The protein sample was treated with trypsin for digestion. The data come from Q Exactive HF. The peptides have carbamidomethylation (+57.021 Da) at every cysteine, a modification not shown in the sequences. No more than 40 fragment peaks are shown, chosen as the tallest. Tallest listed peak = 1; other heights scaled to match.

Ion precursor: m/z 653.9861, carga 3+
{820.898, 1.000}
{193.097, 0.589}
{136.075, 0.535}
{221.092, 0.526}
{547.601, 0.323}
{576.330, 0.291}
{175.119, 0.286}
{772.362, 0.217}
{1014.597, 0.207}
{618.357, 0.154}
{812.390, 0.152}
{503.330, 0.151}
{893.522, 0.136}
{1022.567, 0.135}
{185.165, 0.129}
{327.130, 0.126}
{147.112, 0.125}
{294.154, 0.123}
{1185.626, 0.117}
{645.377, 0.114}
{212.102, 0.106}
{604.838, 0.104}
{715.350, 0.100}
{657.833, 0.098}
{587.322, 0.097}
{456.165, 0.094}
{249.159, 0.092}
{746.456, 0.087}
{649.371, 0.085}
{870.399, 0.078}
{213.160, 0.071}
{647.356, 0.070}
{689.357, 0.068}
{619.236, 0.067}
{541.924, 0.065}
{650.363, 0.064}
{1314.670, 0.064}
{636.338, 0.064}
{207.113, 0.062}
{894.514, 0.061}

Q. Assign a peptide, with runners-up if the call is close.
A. GYVPNDEYEFKDSLKR
Confidence in the match: confident, 99%

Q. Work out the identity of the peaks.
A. 175.119 is y1, 503.330 is y4, 618.357 is y5, 746.456 is y6, 893.522 is y7, 1022.567 is y8, 1185.626 is y9, 1314.670 is y10, 657.833 is y10²⁺, 715.350 is y11²⁺, 820.898 is y13²⁺, 547.601 is y13³⁺, 221.092 is b2, 812.390 is y13-NH3²⁺, 193.097 is a2, 212.102 is internal PN, 327.130 is internal PND, 619.236 is internal PNDEY, 136.075 is Y immonium